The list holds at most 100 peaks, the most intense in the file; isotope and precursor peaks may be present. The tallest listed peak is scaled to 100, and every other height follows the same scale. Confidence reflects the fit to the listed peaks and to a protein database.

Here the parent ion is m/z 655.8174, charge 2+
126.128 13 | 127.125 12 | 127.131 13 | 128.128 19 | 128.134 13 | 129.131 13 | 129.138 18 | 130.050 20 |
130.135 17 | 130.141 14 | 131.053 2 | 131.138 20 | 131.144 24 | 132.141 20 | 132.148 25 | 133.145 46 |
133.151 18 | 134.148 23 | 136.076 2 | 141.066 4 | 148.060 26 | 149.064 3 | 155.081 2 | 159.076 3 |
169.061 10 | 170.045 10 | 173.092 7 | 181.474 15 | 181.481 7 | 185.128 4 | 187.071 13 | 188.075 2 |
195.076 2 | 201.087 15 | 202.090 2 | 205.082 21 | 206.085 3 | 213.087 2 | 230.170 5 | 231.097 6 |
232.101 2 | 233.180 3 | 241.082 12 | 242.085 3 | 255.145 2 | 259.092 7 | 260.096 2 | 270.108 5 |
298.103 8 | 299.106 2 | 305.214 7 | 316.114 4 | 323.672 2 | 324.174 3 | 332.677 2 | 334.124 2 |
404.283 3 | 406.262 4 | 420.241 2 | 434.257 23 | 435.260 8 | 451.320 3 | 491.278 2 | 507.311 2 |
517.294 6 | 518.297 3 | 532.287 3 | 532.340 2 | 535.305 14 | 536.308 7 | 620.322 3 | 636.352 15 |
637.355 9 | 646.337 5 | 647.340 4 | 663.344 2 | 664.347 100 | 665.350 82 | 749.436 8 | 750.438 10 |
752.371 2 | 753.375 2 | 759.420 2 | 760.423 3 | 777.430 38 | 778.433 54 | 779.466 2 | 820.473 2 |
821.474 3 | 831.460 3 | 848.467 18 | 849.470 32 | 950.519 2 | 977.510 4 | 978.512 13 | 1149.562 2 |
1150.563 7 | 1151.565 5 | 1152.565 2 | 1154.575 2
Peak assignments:
- reporter, 126.13
- reporter, 127.13
- reporter, 127.13
- reporter, 128.13
- reporter, 128.13
- reporter, 129.13
- reporter, 129.14
- y1-H2O, 130.05
- reporter, 130.14
- reporter, 130.14
- y1-H2O isotope, 131.05
- reporter, 131.14
- reporter, 131.14
- reporter, 132.14
- reporter, 132.15
- reporter, 133.15
- reporter, 133.15
- reporter, 134.15
- y1, 148.06
- y1 isotope, 149.06
- internal AE-CO, 173.09
- internal LA, 185.13
- y2-H2O, 187.07
- y2-H2O isotope, 188.08
- internal AE, 201.09
- internal AE isotope, 202.09
- y2, 205.08
- y2 isotope, 206.09
- internal TE-H2O, 213.09
- internal TE, 231.10
- internal TE isotope, 232.10
- internal EE-H2O, 241.08
- internal EE-H2O isotope, 242.09
- internal EE, 259.09
- internal EE isotope, 260.10
- whole tag, 305.21
- y3-H2O, 316.11
- y3, 334.12
- a1, 406.26
- b1, 434.26
- b1 isotope, 435.26
- a2, 507.31
- b2-H2O, 517.29
- b2-H2O isotope, 518.30
- b2, 535.31
- b2 isotope, 536.31
- a3, 636.35
- a3 isotope, 637.36
- b3-H2O, 646.34
- b3-H2O isotope, 647.34
- b3, 664.35
- b3 isotope, 665.35
- a4, 749.44
- b4-H2O, 759.42
- b4, 777.43
- a5, 820.47
- b5, 848.47
- b6, 977.51
Best match: (+304.21)-ETELAEEGE
Posterior probability: 0.99
Modifications: a TMTpro tag on the N-terminus
Elemental formula: C48[13C]7H88N10[15N]2O24
Monoisotopic mass: 1309.6210 Da
Cleavages seen: 8 of 8
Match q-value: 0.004
Neutral mass: 1309.620 Da
Order not fixed by the main ion series: none

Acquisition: The study covers Homo sapiens and Mus musculus. The proteins underwent trypsin digestion. The instrument in this experiment was Orbitrap Eclipse; ions were fragmented by HCD.